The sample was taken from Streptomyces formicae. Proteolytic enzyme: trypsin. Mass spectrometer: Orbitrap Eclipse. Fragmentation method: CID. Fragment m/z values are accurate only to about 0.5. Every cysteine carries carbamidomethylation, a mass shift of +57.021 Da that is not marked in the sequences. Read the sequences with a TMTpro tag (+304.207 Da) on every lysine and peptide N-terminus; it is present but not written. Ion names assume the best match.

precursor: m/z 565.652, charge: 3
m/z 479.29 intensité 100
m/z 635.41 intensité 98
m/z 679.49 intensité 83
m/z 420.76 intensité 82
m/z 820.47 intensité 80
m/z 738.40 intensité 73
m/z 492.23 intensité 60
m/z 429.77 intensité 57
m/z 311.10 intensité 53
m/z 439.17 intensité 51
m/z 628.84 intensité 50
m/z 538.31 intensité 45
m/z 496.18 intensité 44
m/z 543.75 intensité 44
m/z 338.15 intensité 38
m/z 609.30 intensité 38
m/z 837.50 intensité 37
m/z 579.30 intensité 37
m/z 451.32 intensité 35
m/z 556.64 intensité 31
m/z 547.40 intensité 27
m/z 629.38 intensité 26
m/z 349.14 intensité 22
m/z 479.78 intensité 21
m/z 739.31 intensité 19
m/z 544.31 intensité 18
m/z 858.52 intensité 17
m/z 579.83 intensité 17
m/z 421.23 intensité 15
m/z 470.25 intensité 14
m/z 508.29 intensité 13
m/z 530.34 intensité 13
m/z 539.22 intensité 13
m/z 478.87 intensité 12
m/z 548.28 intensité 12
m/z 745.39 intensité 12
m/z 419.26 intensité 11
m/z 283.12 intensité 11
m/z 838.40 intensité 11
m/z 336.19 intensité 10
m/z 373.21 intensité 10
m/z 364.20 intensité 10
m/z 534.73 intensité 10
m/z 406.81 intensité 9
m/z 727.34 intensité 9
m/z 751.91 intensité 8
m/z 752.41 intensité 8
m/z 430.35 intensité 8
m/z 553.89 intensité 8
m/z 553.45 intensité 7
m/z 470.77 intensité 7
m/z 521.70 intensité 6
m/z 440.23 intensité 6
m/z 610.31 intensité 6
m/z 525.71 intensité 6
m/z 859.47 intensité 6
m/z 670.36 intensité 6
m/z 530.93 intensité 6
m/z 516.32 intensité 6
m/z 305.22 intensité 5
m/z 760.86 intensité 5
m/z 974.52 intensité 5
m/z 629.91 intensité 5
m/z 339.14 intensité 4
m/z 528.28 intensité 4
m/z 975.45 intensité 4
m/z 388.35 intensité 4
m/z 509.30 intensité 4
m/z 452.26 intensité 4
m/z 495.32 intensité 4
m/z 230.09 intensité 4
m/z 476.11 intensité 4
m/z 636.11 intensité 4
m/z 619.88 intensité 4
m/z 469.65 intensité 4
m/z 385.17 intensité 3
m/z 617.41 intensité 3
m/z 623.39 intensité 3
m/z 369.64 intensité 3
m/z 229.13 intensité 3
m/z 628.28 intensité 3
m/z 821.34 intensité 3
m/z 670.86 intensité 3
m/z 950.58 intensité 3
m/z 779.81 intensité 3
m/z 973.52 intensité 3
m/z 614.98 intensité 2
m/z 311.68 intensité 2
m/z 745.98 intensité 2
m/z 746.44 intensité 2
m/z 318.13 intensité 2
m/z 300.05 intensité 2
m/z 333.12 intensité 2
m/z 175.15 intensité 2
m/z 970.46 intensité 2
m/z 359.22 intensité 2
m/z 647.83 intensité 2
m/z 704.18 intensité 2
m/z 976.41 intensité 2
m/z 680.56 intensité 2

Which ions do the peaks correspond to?
175.15 y1 +R, 338.15 y2 +Y, 439.17 y3 +T, 538.31 y4 +V, 609.30 y5 +A, 738.40 y6 +E, 837.50 y7 +V, 419.26 y7++, 950.58 y8 +L, 547.40 b4, 745.39 b6 +PT, 373.21 b6++, 858.52 b7 +L, 429.77 b7++, 479.29 b8++ +V, 543.75 b9++ +E, 579.30 b10++ +A, 628.84 b11++ +V, 679.49 b12++ +T, 727.34 b6-H2O, 420.76 b7-H2O++, 470.25 b8-H2O++, 751.91 b13-H2O++, 440.23 y3 isotope, 539.22 y4 isotope, 548.28 b4 isotope, 610.31 y5 isotope, 739.31 y6 isotope, 838.40 y7 isotope, 859.47 b7 isotope

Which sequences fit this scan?
AGGGPTLVEAVTYR
Confidence: firm, 99%
Alternative assignments: none